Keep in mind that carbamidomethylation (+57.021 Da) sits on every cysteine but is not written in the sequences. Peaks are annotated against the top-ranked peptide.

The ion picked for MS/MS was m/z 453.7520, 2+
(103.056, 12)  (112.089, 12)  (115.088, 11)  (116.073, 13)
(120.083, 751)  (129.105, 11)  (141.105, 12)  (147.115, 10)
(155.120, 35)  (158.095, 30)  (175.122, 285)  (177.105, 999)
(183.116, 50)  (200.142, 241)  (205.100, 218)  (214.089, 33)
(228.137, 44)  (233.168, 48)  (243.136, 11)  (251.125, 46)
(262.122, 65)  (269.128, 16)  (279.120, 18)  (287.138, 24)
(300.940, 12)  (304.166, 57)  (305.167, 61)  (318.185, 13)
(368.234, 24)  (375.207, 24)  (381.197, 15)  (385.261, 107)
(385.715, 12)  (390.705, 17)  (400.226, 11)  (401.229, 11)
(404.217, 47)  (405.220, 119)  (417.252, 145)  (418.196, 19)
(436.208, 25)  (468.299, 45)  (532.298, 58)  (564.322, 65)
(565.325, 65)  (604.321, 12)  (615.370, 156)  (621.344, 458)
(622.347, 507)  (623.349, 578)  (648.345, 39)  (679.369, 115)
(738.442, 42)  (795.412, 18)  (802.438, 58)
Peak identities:
  175.122 y1
  385.261 y3
  532.298 y4
  679.369 y5
  228.137 b2
  375.207 b3
  158.095 y1-NH3
  368.234 y3-NH3
  468.299 y4-CH4SO
  615.370 y5-CH4SO
  200.142 a2
  112.089 imm(R-NH3)
  120.083 imm(F)
Best candidate: NLFM[Oxidation]PIR
Assignment confidence: 0.98
Lower-ranked matches: -
Formula: C41H67N11O10S
Calculated monoisotopic mass: 905.4793 Da
Matched intensity: 32%
Cleavages seen: 4 of 6
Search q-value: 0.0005
Neutral mass: 905.489 Da
Order not shown by the fragments: N1-L2, P5-I6

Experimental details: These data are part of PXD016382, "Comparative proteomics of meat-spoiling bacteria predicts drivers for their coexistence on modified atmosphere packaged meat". Conditions of this sample: material: bacterial cells; medium: meat simulation medium; time: exponential growth phase. The sample was digested using trypsin. How were the spectra acquired? On Q Exactive HF-X, using HCD.